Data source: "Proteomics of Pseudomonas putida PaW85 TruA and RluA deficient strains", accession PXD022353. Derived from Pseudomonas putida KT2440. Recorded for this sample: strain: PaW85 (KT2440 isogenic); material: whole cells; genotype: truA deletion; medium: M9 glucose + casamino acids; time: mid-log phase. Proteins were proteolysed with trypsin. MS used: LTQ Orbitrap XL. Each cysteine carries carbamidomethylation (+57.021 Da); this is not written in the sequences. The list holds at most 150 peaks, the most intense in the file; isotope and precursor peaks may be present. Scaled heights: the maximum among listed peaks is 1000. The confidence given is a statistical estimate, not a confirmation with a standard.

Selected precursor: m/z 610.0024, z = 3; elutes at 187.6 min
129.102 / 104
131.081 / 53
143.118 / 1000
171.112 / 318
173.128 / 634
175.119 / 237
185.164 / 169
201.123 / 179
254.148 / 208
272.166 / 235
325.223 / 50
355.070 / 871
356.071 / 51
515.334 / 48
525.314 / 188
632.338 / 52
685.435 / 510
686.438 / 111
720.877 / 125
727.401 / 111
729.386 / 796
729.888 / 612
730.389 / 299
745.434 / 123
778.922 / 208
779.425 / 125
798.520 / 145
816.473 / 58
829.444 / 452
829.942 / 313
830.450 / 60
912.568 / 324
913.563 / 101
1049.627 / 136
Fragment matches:
- 175.12: y1
- 515.33: y4
- 685.44: y6
- 798.52: y7
- 912.57: y8
- 1049.63: y9
- 525.31: y9^2
- 729.39: y12^2
- 778.92: y13^2
- 829.44: y14^2
- 171.11: b2
- 272.17: b3
- 720.88: y12-NH3^2
- 254.15: b3-H2O
- 143.12: a2
- 173.13: int TV-CO
- 201.12: int TV
- 686.44: y6 iso1
- 729.89: y12^2 iso1
- 730.39: y12^2 iso2
- 779.43: y13^2 iso1
- 829.94: y14^2 iso1
- 830.45: y14^2 iso2
- 913.56: y8 iso1
Ranked matches:
1. GLTVCTFHNLGLNIIR (confidence 0.99)
Calculated monoisotopic mass: 1826.9825 Da
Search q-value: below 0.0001
Source protein: ATP-dependent DNA helicase Rep (rep, Q88CB7)
Protein positions: 79-94